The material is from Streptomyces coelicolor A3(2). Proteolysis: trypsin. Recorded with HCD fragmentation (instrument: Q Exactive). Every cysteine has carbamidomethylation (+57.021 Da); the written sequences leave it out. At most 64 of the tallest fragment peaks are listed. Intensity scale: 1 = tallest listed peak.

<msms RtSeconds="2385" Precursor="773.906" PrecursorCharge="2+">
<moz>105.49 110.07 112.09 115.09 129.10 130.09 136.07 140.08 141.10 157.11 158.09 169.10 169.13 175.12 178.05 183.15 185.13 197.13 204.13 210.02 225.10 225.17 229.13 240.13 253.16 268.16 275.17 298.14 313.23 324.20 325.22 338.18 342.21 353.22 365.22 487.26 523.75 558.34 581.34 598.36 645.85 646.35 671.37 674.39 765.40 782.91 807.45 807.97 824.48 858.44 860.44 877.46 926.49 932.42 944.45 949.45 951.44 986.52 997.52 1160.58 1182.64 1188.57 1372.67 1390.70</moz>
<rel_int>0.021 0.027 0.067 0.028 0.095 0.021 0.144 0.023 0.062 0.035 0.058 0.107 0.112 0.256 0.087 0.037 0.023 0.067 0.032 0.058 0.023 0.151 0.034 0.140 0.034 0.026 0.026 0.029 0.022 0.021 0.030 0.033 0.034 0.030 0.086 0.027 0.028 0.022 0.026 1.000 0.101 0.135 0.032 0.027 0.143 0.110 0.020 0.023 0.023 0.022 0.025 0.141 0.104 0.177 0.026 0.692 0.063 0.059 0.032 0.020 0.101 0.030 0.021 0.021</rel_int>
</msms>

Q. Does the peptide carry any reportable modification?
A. None to report.

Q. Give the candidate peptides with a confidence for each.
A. RIAYVACDPAALAR 0.99

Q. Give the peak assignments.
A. 175.12 y1, 598.36 y6, 944.45 y9, 1390.70 y13, 674.39 b6, 949.45 b8, 523.75 b9^2+, 1188.57 b11, 1372.67 b13, 157.11 y1-H2O, 158.09 y1-NH3, 229.13 y2-NH3, 342.21 y3-NH3, 581.34 y6-NH3, 253.16 b2-NH3, 324.20 b3-NH3, 487.26 b4-NH3, 932.42 b8-NH3, 313.23 a3, 1160.58 a11, 765.40 prec-NH3^2+, 141.10 internal PA-CO, 169.10 internal PA, 185.13 internal IA, 240.13 internal PAA, 112.09 immonium R-NH3, 136.07 immonium Y
Apparently also in the isolation window: VGVPPVAPGTPAEVAGK (2+, m/z 773.43): 204.13 y2, 275.17 y3, 353.22 b4, 671.37 y7, 926.49 y10, 997.52 y11